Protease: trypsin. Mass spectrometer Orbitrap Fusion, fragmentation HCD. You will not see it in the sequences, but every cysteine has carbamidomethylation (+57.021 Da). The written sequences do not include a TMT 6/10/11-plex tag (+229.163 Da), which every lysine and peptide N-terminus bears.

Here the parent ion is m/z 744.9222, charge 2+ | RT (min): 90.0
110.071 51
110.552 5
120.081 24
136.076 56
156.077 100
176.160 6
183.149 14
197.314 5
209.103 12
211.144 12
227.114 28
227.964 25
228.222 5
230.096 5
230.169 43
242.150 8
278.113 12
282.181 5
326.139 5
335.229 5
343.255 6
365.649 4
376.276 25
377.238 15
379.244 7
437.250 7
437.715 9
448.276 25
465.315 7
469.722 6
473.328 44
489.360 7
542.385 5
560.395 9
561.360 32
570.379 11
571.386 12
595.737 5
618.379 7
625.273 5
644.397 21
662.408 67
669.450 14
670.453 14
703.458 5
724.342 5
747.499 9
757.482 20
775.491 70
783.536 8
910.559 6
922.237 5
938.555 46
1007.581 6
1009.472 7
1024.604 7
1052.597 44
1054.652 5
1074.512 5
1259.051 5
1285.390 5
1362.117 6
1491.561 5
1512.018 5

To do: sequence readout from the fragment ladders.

Since the precursor at m/z 744.9222 has charge 2+, its neutral mass is 1487.830 Da.

Take water plus a proton (19.018) as the start and read the y series from the C-terminus:
y1 156.077: +137.059 = H
y2 227.114: +71.037 = A
y4 437.250: +210.136 = a gap that fits L/I + P (order open)
From the end of the y ladder to the whole peptide (MH+): 1051.59 = a stretch that the mass alone does not identify

The b ions, taken from the N-terminus, build up from a proton (1.007):
b1 377.238: +376.231 = F with the terminal +229.16
b2 448.276: +71.038 = A
b3 561.360: +113.084 = L/I
b4 662.408: +101.048 = T
b5 775.491: +113.083 = L/I
b6 938.555: +163.064 = Y
b7 1052.597: +114.042 = N

So far the sequence reads FALTLYN[210.136 Da]AH, with masses in place of the unread parts. L stands for leucine or isoleucine, which have the same mass.

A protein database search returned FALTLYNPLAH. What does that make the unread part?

210.136 = PL (calculated 210.137)
Total: 1487.834 Da calculated, 1487.830 Da from the precursor.

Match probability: 0.99
Matched peaks:
110.07 → immonium H
120.08 → immonium F
136.08 → immonium Y
156.08 → y1
183.15 → internal-PL-CO
209.10 → y2-H2O
211.14 → internal-PL
227.11 → y2
230.17 → cleaved tag
278.11 → internal-YN
282.18 → internal-PLA
377.24 → b1
437.25 → y4
448.28 → b2
561.36 → b3
644.40 → b4-H2O
662.41 → b4
747.50 → a5
757.48 → b5-H2O
775.49 → b5
910.56 → a6
938.56 → b6
1024.60 → a7
1052.60 → b7